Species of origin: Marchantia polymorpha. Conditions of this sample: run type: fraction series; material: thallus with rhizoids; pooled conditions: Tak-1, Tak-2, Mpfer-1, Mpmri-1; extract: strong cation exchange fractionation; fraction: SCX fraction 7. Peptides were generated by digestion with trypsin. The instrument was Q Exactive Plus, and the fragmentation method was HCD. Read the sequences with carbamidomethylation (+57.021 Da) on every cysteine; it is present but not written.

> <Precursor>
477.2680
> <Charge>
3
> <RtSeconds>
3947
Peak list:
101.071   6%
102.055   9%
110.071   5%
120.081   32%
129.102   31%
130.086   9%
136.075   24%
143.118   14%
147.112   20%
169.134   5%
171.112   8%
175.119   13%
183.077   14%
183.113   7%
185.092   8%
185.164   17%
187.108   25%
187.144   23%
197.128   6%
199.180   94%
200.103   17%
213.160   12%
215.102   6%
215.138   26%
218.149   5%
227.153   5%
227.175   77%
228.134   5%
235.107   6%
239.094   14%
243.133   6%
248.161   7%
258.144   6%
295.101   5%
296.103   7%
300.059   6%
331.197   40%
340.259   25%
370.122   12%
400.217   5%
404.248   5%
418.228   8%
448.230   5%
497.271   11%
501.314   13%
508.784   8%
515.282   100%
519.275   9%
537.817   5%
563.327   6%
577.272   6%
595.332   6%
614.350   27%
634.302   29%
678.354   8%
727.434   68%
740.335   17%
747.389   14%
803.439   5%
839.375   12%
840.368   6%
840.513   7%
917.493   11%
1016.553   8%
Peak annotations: {"y1": 147.112, "y3": 404.248, "y4": 519.275, "y5": 634.302, "y6": 747.389, "y8": 917.493, "y9": 1016.553, "y9++": 508.784, "b2": 200.103, "y1-H2O": 129.102, "y1-NH3": 130.086, "y2-H2O": 258.144, "b2-NH3": 183.077, "Imm-Q": 101.071, "Imm-E": 102.055}
Rank 1: AQTLVGLLN(deam)DKEK 0.90
Molecular formula: C62H108N16O22; Matched intensity: 18%; Bonds covered: 8 of 12; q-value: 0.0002; Measured neutral mass: 1428.782 Da